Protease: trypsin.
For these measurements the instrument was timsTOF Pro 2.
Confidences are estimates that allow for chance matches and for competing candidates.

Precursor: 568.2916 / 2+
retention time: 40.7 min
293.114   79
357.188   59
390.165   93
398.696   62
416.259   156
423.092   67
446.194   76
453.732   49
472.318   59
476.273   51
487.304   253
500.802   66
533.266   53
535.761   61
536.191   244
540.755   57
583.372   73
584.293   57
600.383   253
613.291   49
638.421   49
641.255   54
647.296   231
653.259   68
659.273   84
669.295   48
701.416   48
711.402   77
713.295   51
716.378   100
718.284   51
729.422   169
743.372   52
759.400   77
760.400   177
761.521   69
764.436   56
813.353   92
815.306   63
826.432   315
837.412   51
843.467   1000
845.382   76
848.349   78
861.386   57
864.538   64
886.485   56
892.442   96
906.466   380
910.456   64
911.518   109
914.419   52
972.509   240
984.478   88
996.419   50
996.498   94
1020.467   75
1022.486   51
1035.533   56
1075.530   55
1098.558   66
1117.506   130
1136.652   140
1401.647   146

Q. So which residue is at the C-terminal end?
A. Glutamine (Q)

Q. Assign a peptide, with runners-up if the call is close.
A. YENELALRQ - 99%

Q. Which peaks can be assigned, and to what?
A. 293.114 b2, 416.259 y3, 487.304 y4, 536.191 b4, 600.383 y5, 711.402 y6-H2O, 729.422 y6, 826.432 y7-NH3, 843.467 y7, 972.509 y8

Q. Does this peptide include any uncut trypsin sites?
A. 1 skipped, after R8.